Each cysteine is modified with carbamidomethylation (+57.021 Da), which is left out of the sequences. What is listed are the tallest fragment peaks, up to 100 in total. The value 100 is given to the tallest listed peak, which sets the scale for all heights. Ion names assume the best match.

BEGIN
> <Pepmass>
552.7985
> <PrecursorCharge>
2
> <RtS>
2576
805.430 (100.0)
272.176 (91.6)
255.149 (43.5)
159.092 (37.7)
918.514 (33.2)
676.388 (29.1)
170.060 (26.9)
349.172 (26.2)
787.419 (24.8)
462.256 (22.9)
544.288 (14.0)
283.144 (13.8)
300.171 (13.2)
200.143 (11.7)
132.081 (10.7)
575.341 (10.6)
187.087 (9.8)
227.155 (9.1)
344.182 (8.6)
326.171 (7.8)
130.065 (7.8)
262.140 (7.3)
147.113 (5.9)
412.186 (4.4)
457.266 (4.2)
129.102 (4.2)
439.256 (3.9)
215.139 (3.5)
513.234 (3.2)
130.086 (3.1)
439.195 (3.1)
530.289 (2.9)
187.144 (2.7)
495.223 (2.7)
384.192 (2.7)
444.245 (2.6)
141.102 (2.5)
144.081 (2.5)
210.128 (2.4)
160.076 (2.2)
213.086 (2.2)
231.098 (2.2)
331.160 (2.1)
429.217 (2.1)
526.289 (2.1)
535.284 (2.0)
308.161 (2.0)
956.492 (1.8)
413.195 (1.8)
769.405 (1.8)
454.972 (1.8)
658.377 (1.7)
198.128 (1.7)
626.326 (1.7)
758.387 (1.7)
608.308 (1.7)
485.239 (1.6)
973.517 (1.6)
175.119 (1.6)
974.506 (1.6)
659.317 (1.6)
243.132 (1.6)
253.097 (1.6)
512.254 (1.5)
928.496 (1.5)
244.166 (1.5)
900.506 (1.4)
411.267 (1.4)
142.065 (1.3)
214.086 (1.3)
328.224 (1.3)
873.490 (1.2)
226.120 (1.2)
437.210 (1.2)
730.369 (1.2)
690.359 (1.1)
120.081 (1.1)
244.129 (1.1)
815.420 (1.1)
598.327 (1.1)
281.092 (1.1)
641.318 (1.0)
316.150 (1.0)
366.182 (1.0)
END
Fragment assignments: 129.102 y1-H2O, 130.086 y1-NH3, 147.113 y1, 159.092 Imm-W, 187.144 int(TI-CO), 213.086 int(ET-H2O), 215.139 int(TI), 231.098 int(ET), 243.132 int(IE), 244.129 y2-H2O, 262.140 y2, 272.176 a2, 300.171 b2, 316.150 int(LSD), 326.171 int(IET-H2O), 328.224 int(TIL), 331.160 y3-H2O, 344.182 int(IET), 349.172 y3, 429.217 b3, 444.245 y4-H2O, 457.266 int(IETI), 462.256 y4, 512.254 b4-H2O, 544.288 parent-NH3++, 575.341 y5, 658.377 y6-H2O, 676.388 y6, 787.419 y7-H2O, 805.430 y7, 900.506 y8-H2O, 918.514 y8
Suggested sequence: WIETILSDK, near certain
Chemical formula: C51H81N11O16
Monoisotopic mass: 1103.5863 Da
Explained intensity: 69%
Observed mass: 1103.582 Da
Residues the ladder does not order: none

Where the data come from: The sample derives from Homo sapiens. Fragmentation mode: HCD.